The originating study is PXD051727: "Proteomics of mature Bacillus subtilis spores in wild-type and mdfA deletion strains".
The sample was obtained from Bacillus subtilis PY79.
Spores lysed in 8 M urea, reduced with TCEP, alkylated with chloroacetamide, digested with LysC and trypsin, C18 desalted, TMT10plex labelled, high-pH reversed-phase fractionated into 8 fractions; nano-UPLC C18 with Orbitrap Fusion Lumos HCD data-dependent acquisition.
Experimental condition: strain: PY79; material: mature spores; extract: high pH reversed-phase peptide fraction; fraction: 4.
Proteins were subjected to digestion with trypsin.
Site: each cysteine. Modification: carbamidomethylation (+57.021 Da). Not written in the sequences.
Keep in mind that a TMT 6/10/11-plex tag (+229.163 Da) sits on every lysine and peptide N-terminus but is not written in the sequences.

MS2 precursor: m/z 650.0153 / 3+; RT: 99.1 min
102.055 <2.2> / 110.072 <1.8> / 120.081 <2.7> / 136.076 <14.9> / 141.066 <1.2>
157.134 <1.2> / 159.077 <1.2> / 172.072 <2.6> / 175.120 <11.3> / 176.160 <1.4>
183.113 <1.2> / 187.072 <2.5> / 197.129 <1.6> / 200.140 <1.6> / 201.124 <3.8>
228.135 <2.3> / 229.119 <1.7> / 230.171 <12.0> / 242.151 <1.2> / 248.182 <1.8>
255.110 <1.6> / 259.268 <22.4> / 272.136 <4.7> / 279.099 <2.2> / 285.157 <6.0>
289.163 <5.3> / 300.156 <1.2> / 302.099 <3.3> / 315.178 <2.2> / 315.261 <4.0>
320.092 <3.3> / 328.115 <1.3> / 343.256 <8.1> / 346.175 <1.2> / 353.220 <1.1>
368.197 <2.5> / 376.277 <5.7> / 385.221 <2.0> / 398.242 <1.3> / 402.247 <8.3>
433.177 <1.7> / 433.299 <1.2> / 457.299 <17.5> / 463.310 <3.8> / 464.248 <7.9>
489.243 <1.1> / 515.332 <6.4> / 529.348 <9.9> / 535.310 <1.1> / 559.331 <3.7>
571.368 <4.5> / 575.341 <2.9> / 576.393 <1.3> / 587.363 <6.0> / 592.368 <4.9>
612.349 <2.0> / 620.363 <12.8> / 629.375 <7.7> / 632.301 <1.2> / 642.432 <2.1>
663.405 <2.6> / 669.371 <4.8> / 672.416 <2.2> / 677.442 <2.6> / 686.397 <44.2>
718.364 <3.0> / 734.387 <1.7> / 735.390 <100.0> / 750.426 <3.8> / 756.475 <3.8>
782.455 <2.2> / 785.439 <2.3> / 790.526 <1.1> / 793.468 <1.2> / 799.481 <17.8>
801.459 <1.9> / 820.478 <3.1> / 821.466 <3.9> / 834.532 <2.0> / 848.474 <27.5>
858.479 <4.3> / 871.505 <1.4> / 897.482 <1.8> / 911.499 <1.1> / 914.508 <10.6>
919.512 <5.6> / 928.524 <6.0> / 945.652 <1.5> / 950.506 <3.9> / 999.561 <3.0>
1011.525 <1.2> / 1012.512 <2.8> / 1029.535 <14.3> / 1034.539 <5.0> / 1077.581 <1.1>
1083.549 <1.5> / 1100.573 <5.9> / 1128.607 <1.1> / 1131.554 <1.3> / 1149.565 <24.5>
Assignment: INYDLAN(deam)DLGNLLNR
Confidence: 99%
Other contenders: none found
Share of listed intensity explained: 73%; Bonds covered: 14 of 14; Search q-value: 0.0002; Neutral mass: 1947.024 Da; Residues whose order the peaks leave open: none
Peak labels: y1 at 175.120 | y2 at 289.163 | y3 at 402.247 | y4 at 515.332 | y5 at 629.375 | y6 at 686.397 | y7 at 799.481 | y8 at 914.508 | y9 at 1029.535 | y10 at 1100.573 | b1 at 343.256 | b2 at 457.299 | b3 at 620.363 | b4 at 735.390 | b5 at 848.474 | b6 at 919.512 | b7 at 1034.539 | b8 at 1149.565 | y2-NH3 at 272.136 | y3-NH3 at 385.221 | y5-NH3 at 612.349 | y6-NH3 at 669.371 | y7-NH3 at 782.455 | y8-NH3 at 897.482 | y9-H2O at 1011.525 | y9-NH3 at 1012.512 | y10-NH3 at 1083.549 | b4-NH3 at 718.364 | b8-H2O at 1131.554 | a1 at 315.261 | a3 at 592.368 | a5 at 820.478 | int(AN(deam)-CO) at 159.077 | int(GN) at 172.072 | int(AN(deam)) at 187.072 | int(NL-CO) at 200.140 | int(DL-CO) at 201.124 | int(NL) at 228.135 | int(DL) at 229.119 | int(YD) at 279.099 | int(LGN) at 285.157 | int(DLA) at 300.156 | int(AN(deam)D) at 302.099 | int(LGNL) at 398.242 | immonium Y at 136.076 | intact tag at 230.171